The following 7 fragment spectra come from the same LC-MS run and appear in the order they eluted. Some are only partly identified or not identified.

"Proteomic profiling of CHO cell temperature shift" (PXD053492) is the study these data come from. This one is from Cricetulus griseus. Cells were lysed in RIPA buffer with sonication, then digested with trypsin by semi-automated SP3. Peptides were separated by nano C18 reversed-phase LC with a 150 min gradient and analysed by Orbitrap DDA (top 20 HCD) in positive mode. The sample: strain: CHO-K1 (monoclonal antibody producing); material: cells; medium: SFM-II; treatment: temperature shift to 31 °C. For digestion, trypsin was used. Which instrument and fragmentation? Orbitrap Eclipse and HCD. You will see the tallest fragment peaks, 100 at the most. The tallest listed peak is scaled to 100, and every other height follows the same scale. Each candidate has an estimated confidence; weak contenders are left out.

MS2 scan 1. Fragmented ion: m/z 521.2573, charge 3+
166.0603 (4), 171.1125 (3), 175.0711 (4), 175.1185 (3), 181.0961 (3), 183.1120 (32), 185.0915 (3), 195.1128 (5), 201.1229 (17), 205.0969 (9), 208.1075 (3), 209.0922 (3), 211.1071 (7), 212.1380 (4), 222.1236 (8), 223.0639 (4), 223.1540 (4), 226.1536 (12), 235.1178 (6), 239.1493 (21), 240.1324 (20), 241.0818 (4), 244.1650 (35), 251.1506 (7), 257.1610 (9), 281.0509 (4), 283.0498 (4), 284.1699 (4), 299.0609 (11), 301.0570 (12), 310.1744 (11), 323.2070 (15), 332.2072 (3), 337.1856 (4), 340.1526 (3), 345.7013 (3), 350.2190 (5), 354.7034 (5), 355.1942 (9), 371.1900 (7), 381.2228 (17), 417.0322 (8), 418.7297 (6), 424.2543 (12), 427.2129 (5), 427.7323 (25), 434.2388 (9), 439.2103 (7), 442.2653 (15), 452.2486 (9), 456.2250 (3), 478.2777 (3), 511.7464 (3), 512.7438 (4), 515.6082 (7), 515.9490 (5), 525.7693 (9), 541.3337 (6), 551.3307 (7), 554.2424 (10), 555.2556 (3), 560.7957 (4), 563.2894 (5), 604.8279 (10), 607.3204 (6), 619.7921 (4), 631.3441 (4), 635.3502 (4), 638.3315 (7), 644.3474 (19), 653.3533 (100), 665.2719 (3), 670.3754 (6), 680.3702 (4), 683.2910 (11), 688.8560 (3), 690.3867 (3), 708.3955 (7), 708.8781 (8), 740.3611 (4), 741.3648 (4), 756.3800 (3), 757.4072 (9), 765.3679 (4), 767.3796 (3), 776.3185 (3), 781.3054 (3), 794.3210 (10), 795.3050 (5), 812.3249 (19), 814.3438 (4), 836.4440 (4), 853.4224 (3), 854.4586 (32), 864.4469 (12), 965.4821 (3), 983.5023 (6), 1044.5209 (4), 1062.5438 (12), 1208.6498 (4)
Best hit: HLVQENC(+57.02)EAVPHK as its M+1 isotope, high, 90%
Formula: C66H105N21O21S
Theoretical neutral mass: 1559.7515 Da
Neutral mass: 1560.750 Da (M+1 peak)
Assignments: a2 at 223.15; b2 at 251.15; y2 at 284.17; b3-H2O at 332.21; b3 at 350.22; y3 at 381.22; b4 at 478.28; y5 at 551.33; b5 at 607.32; y6 at 680.37

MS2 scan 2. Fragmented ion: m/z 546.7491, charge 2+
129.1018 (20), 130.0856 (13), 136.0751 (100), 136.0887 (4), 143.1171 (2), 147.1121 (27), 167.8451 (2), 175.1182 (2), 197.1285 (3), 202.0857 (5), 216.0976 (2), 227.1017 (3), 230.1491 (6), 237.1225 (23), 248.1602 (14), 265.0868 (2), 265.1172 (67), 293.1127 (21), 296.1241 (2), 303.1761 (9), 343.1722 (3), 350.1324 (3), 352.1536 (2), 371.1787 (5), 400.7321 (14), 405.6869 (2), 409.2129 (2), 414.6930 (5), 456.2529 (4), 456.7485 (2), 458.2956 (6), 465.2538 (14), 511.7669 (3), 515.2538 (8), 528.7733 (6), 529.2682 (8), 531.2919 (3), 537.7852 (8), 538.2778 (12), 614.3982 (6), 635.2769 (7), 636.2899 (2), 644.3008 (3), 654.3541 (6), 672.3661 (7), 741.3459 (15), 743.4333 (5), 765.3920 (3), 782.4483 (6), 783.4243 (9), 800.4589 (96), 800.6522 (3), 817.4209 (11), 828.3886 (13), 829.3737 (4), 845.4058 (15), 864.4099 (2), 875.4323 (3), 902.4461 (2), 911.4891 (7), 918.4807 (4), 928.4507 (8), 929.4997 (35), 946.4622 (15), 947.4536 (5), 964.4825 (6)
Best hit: TYSPEPDQR, very high, 99%
Formula: C46H69N13O18
Theoretical neutral mass: 1091.4884 Da
Neutral mass: 1091.484 Da
Assignments: imm Y at 136.08; y1 at 175.12; a2 at 237.12; b2 at 265.12; y2 at 303.18; b3 at 352.15; y6++ at 371.18; y7-H2O++ at 405.69; y7++ at 414.69; y4 at 515.25; y5 at 644.30; y6 at 741.35; y7 at 828.39

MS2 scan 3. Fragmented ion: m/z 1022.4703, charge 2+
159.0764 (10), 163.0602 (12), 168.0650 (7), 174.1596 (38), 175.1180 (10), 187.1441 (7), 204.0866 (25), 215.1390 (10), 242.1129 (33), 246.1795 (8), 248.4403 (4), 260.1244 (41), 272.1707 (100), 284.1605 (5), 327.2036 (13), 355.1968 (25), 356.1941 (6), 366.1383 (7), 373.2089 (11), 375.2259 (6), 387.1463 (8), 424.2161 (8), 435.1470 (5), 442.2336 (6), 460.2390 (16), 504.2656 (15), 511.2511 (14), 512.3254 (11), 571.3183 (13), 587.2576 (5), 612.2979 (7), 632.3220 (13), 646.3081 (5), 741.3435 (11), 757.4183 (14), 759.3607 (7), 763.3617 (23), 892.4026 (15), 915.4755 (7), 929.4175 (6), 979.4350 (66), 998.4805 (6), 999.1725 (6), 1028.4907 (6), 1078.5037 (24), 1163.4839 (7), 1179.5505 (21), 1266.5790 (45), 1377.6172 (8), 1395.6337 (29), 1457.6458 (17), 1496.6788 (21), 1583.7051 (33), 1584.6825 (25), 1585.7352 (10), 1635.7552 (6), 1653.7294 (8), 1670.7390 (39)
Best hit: SATLSSTESTVSEMQEEVK as its M+1 isotope, very high, 99%
Formula: C82H139N21O37S
Theoretical neutral mass: 2041.9361 Da
Neutral mass: 2042.926 Da (M+1 peak)
Assignments: b2 at 159.08; int. TL-CO at 187.14; int. TL at 215.14; b3-H2O at 242.11; y2 at 246.18; b3 at 260.12; b4-H2O at 355.20; b4 at 373.21; y3 at 375.23; b5-H2O at 442.23; b5 at 460.24; y4 at 504.27; y5 at 632.32; b8-H2O at 759.36; y6 at 763.36; y7 at 892.40; y8 at 979.44; y9 at 1078.50; y10 at 1179.55; y11 at 1266.58; y12-H2O at 1377.62; y12 at 1395.63; y13 at 1496.68; y14 at 1583.71; y15-NH3 at 1653.73; y15 at 1670.74

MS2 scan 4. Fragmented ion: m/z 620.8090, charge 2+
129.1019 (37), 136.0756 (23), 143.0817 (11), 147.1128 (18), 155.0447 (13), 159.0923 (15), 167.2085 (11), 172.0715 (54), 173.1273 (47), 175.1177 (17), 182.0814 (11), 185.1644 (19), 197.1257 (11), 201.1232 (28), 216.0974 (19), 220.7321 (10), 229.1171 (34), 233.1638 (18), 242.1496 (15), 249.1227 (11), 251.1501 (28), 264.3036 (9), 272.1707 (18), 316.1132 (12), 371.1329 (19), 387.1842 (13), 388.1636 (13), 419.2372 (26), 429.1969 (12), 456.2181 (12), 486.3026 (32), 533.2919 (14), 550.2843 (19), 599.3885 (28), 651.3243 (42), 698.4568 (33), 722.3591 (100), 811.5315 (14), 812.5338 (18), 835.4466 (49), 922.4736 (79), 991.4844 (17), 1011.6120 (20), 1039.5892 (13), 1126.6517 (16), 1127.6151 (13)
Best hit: GNFSLATMFPR, very high, 99%
Formula: C56H85N15O15S
Theoretical neutral mass: 1239.6070 Da
Neutral mass: 1239.603 Da
Assignments: b2-NH3 at 155.04; b2 at 172.07; y1 at 175.12; y2 at 272.17; b4-H2O at 388.16; y3 at 419.24; y4 at 550.28; y5 at 651.32; y6 at 722.36; y7 at 835.45; y8 at 922.47

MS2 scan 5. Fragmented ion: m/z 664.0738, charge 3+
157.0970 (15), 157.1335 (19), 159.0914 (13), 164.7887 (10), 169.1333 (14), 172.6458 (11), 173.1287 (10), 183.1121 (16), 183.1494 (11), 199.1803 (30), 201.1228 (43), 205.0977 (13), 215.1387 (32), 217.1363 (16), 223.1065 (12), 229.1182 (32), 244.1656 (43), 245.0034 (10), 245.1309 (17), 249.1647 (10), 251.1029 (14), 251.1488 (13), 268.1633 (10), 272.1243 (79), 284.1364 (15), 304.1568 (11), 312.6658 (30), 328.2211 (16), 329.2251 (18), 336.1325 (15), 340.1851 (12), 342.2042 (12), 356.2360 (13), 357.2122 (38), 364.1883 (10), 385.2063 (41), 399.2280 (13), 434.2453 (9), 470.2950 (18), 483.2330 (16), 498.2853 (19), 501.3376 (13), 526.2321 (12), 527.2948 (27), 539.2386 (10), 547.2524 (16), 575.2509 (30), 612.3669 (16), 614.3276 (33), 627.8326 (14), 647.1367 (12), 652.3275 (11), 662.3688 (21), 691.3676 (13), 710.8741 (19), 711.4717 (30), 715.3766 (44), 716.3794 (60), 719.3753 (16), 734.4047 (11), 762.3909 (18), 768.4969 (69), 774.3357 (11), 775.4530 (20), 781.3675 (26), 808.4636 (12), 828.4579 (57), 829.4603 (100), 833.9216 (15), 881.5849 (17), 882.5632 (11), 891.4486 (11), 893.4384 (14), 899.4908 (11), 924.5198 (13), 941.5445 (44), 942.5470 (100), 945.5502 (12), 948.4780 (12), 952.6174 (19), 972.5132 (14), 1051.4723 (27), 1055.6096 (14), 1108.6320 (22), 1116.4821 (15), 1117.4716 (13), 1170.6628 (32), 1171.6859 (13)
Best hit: AKELGLPVGTAAIGPIIAAVK as its M+1 isotope, moderate, 75%
Neutral mass: 1989.200 Da (M+1 peak)
Assignments: b2-NH3 at 183.11; y7++ at 356.24; y5 at 501.34; b6 at 612.37; y7 at 711.47; y8 at 768.50; y9 at 881.58; y10 at 952.62; b12 at 1108.63

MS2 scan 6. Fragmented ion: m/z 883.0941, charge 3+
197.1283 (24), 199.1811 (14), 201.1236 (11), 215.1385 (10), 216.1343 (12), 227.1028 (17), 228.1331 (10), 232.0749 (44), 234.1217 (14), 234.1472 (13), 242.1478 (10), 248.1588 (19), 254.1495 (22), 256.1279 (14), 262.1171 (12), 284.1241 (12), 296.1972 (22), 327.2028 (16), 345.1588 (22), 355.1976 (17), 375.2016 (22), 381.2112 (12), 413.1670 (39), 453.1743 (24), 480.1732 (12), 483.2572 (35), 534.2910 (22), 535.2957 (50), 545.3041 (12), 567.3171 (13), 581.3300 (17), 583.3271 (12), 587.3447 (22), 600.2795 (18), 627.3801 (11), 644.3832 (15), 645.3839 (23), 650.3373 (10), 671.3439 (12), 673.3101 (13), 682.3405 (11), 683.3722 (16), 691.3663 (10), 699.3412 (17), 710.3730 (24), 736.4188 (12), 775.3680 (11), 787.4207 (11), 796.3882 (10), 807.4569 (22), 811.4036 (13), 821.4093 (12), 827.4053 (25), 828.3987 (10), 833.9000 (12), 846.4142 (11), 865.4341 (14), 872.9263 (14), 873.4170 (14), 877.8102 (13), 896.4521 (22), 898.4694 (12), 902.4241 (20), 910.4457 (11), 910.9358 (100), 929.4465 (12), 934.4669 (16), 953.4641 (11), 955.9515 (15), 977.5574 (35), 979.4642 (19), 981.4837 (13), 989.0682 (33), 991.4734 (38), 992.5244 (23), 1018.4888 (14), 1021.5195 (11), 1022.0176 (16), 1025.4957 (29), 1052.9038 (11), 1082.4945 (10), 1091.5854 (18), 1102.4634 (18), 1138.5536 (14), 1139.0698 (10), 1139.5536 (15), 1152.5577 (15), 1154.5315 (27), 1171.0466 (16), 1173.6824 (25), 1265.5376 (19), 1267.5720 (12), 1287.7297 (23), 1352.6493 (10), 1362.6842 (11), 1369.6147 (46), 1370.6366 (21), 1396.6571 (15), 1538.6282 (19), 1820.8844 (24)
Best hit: AC(+57.02)LPSAVQPGPSLSQEEWESLFSK, very high, 99%
Formula: C117H179N29O39S
Theoretical neutral mass: 2646.2636 Da
Neutral mass: 2646.260 Da
Assignments: y2-H2O at 216.13; b2 at 232.07; y2 at 234.15; int. PSA at 256.13; b3 at 345.16; int. PSAV at 355.20; y3 at 381.21; int. PSAVQ at 483.26; y5 at 581.33; b6 at 600.28; b7 at 699.34; y6 at 710.37; b8 at 827.41; y14++ at 833.90; y7 at 896.45; y16-NH3++ at 902.42; y16++ at 910.94; b10 at 981.48; y8 at 1025.50; y9 at 1154.53; y11 at 1369.61; y16 at 1820.88

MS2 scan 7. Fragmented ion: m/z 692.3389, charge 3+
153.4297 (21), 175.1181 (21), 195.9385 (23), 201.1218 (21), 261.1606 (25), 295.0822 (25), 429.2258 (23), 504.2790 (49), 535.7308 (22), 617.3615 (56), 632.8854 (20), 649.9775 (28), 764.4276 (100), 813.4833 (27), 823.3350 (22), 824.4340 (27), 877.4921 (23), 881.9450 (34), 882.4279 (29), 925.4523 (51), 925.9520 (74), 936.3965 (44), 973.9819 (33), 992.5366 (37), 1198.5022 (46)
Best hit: AGPSDMELLFDIFLETVR, carrying a sodium ion in place of a proton (+21.982 Da) at an undetermined site, high, 90%
Neutral mass: 2073.995 Da
Assignments: y1 at 175.12; int. TV at 201.12; int. LF at 261.16; y4 at 504.28; y5 at 617.36; y6 at 764.43; b8 at 823.34; y13++ at 824.43; y14++ at 881.95; y15++ at 925.45; y15++ isotope at 925.95; b9 at 936.40; y16++ at 973.98; y8 at 992.54; b11 at 1198.50